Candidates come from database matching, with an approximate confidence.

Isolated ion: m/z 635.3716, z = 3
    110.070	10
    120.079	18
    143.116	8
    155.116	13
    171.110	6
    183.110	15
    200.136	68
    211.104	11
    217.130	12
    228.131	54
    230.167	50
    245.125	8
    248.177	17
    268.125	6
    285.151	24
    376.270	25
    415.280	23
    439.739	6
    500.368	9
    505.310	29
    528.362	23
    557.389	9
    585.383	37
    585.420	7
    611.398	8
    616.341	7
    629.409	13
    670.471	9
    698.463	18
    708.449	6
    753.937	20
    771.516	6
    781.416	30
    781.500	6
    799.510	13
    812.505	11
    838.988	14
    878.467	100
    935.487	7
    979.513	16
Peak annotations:
m/z 120.079: Imm-F
m/z 143.116: internal LG-CO
m/z 171.110: internal LG
m/z 200.136: a(2)
m/z 211.104: b(2)-NH3
m/z 217.130: internal PF-CO
m/z 228.131: b(2)
m/z 230.167: whole tag
m/z 245.125: internal PF
m/z 268.125: b(3)-NH3
m/z 285.151: b(3)
m/z 376.270: y(1)
m/z 415.280: internal GK[+229.1629]
m/z 439.739: y(5)++
m/z 505.310: y(2)
m/z 528.362: internal IGK[+229.1629]
m/z 585.383: internal GIGK[+229.1629]
m/z 616.341: y(3)-H2O
m/z 629.409: internal GK[+229.1629]IT
m/z 753.937: y(9)++
m/z 781.416: y(4)
m/z 812.505: b(6)
m/z 838.988: y(11)++
m/z 878.467: y(5)
m/z 979.513: y(6)
Putative peptide: NLGIGK[+229.1629]ITPFEEK[+229.1629] [99%]
Molecular formula: C82[13C]8H148N18[15N]2O24
Theoretical neutral mass: 1903.1184 Da
Precursor mass error: -13.4 ppm
Intensity explained: 80%
Bonds covered: 9 of 12
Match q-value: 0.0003
Organism: Mus musculus
Precursor neutral mass: 1903.093 Da

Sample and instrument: Sample origin: Mus musculus. Conditions of this sample: run type: fraction series; material: striatum; mixed conditions: vehicle + L-dopa and sitagliptin + L-dopa; fraction: fraction 05. Digestion: trypsin. Instrument: Orbitrap Exploris 240 (fragmentation by HCD).